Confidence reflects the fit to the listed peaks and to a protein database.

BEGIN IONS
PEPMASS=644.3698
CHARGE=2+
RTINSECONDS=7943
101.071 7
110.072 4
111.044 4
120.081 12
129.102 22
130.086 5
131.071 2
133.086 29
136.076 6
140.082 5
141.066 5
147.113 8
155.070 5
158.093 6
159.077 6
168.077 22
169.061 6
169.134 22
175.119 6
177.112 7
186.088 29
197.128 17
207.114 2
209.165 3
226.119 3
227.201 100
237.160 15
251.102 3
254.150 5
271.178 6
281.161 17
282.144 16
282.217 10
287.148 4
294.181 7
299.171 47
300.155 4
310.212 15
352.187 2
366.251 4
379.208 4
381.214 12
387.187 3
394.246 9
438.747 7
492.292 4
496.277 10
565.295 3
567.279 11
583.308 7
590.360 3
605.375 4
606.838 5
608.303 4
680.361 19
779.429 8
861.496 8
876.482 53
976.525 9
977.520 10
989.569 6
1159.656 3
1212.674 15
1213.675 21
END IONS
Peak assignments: 101.071 [a1], 120.081 [imm. F], 129.102 [y1-H2O], 130.086 [y1-NH3], 147.113 [y1], 158.093 [a2], 168.077 [b2-H2O], 169.061 [b2-NH3], 169.134 [internal-PV-CO], 186.088 [b2], 197.128 [internal-PV], 271.178 [a3], 281.161 [b3-H2O], 282.144 [b3-NH3], 294.181 [y2], 299.171 [b3], 300.155 [internal-LE[+57.0215]], 310.212 [internal-LPV], 381.214 [y3], 387.187 [internal-LE[+57.0215]S], 394.246 [b4-H2O], 438.747 [y7^2], 496.277 [internal-PVLE[+57.0215]], 567.279 [y4], 583.308 [internal-PVLE[+57.0215]S], 590.360 [b6-H2O], 680.361 [y5], 779.429 [y6], 876.482 [y7], 989.569 [y8]
Assignment: QGLLPVLE[+57.0215]SFK (prob. 0.75)
Neutral mass: 1286.725 Da

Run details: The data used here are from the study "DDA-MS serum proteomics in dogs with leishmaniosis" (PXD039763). The material is from Canis lupus familiaris. Experimental condition: material: serum; extract: SCX elution 100 mM NH4HCO3. Protein cleavage by trypsin. The mass spectrometer used for acquisition was Q Exactive.